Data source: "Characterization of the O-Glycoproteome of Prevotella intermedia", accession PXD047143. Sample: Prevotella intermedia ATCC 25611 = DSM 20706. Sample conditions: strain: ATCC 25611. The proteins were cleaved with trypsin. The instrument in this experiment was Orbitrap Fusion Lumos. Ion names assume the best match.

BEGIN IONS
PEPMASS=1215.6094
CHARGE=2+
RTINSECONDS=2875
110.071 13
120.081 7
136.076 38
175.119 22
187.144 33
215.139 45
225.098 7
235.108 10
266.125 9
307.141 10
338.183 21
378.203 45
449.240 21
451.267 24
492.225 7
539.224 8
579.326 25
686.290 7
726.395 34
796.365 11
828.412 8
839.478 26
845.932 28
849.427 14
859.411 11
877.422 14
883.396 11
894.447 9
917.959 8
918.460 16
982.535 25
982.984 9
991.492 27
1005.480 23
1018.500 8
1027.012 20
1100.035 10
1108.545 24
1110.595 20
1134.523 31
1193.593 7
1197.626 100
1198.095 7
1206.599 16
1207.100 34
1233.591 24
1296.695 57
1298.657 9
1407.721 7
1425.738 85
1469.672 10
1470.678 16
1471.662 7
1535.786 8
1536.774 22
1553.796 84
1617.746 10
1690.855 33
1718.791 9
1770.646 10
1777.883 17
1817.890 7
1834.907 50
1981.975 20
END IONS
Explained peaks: imm H 110.07; imm F 120.08; imm Y 136.08; y1+ 175.12; a2+ 187.14; b2+ 215.14; internal SH 225.10; internal YA 235.11; internal HQ 266.13; y2+ 338.18; b3+ 378.20; b4+ 449.24; y3+ 451.27; y4+ 579.33; y5+ 726.40; y6+ 839.48; y13++ 845.93; a8+ 849.43; b8-H2O+ 859.41; b8+ 877.42; y15++ 917.96; y15++ isotope 918.46; y7+ 982.54; y16-NH3++ 982.98; y16++ 991.49; b9+ 1005.48; y17-NH3++ 1018.50; y17++ 1027.01; y18-NH3++ 1100.04; y18++ 1108.55; y8+ 1110.60; b10+ 1134.52; y9+ 1197.63; precursor-H2O++ 1206.60; precursor-NH3++ 1207.10; b11+ 1233.59; y10+ 1296.70; y11-H2O+ 1407.72; y11+ 1425.74; y12-H2O+ 1535.79; y12-NH3+ 1536.77; y12+ 1553.80; y13+ 1690.86; y14+ 1777.88; y15-NH3+ 1817.89; y15+ 1834.91; y16+ 1981.98
Top candidate: TLYAFGSHQEVSQE[+14.0157]LFQLYR - probable, 90%
Calculated monoisotopic mass: 2429.2016 Da
Mass error: +1.1 ppm
Intensity explained: 89%
Cleavages seen: 18 of 19
Measured neutral mass: 2429.204 Da
Residues the ladder does not order: T1-L2